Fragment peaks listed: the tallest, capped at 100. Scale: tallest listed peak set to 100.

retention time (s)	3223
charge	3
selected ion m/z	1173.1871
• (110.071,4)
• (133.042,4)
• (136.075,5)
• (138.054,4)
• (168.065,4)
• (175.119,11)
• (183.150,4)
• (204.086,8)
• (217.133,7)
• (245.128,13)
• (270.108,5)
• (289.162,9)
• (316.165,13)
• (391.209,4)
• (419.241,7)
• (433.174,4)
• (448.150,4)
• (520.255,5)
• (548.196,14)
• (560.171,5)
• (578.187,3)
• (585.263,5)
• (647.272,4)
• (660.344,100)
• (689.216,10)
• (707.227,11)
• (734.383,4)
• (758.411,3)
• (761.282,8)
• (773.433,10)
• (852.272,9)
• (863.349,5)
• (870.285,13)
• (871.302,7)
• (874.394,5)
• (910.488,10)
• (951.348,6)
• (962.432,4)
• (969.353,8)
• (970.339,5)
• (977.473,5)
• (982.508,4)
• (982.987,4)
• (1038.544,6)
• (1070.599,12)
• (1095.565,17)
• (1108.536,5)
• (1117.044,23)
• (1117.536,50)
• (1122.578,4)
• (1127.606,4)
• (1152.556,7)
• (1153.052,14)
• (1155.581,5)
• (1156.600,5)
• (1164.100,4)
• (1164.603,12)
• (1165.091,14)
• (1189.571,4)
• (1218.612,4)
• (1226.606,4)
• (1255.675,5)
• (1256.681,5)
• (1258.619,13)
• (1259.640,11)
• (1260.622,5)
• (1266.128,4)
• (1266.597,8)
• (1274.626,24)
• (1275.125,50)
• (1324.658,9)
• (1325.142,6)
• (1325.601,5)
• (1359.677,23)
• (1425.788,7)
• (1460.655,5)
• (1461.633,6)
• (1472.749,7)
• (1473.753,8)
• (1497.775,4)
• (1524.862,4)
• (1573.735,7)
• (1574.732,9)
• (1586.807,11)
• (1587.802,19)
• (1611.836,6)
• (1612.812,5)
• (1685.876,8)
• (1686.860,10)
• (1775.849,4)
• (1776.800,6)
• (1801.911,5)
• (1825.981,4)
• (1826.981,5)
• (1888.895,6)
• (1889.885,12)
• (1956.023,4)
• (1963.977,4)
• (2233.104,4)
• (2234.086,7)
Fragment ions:
y1 175.12
y3 419.24
y6 660.34
y7 773.43
y8 910.49
y10 1038.54
y11 1095.57
y12 1258.62
y13 1359.68
y14 1472.75
y15 1587.80
y16 1686.86
y17 1801.91
y18++ 982.99
y21 2234.09
y21++ 1117.54
y22++ 1153.05
y23++ 1226.61
y24++ 1275.13
y25++ 1324.66
b6 578.19
b7 707.23
b8 870.29
b9 969.35
y4-NH3++ 245.13
y21-H2O++ 1108.54
y24-H2O++ 1266.13
y24-NH3++ 1266.60
b6-H2O 560.17
b7-H2O 689.22
b8-H2O 852.27
b9-H2O 951.35
int(PGD) 270.11
int(PFA) 316.17
int(PGDY) 433.17
int(C[Carbamidomethyl]SAE) 448.15
int(PGDYD) 548.20
int(PFAPGD) 585.26
imm H 110.07
imm C(cam) 133.04
imm Y 136.08
y14 iso1 1473.75
Peptide call: DGSC[Carbamidomethyl]SAEYVPFAPGDYDVN[Deamidated]ITYGGAHIPGSPFR - 90%
Mods: carbamidomethylation on C4 and deamidation on N19; Chemical formula: C157H221N39O52S; Theoretical neutral mass: 3516.5569 Da; Precursor error: -4.9 ppm; Explained intensity: 59%; Bond coverage: 21 of 32; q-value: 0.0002; Protein match: Filamin B (FLNB, E1BKX7); Residues whose order the peaks leave open: D1-A6, P13-D15, G24-A25, P28-S30, P31-F32

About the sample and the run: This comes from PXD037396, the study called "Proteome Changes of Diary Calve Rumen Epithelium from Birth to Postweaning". The analysed material came from Bos taurus. The protein sample was treated with trypsin for digestion. Instrument: Q Exactive HF; fragmentation: HCD.